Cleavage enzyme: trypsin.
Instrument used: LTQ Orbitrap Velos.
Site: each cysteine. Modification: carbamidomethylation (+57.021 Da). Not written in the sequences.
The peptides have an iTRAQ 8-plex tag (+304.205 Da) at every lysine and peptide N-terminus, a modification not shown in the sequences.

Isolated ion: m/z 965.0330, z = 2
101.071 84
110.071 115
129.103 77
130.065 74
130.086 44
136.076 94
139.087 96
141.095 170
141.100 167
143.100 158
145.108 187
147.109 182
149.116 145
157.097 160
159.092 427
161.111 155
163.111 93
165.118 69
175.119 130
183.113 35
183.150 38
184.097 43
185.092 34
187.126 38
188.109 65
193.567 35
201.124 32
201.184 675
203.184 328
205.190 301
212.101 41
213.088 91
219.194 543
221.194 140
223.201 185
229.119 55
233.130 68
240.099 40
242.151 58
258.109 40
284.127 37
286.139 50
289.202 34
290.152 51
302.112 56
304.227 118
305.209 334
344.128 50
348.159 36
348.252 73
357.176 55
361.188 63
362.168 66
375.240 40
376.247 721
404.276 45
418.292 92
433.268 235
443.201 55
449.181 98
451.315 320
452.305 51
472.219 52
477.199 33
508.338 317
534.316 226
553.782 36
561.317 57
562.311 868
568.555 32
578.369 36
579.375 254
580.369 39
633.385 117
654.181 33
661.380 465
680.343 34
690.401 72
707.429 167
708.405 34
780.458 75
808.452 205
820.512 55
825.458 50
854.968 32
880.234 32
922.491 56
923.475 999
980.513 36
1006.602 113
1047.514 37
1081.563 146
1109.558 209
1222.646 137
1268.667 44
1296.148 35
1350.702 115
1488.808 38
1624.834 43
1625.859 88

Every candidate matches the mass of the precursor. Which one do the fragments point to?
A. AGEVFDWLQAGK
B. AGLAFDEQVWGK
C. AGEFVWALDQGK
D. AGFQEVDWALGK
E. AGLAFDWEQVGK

Candidate A, AGEVFDWLQAGK.

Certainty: 99%
Fragment matches: 451.315 -> y1, 508.338 -> y2, 579.375 -> y3, 707.429 -> y4, 820.512 -> y5, 1006.602 -> y6, 561.317 -> y7^2, 376.247 -> b1, 433.268 -> b2, 562.311 -> b3, 661.380 -> b4, 808.452 -> b5, 923.475 -> b6, 1109.558 -> b7, 1222.646 -> b8, 1350.702 -> b9, 690.401 -> y4-NH3, 348.252 -> a1, 534.316 -> a3, 633.385 -> a4, 780.458 -> a5, 1081.563 -> a7, 201.124 -> int EV-CO, 229.119 -> int EV, 242.151 -> int LQ, 286.139 -> int GEV, 302.112 -> int DW, 362.168 -> int VFD, 449.181 -> int FDW, 101.071 -> immonium Q, 159.092 -> immonium W, 305.209 -> whole tag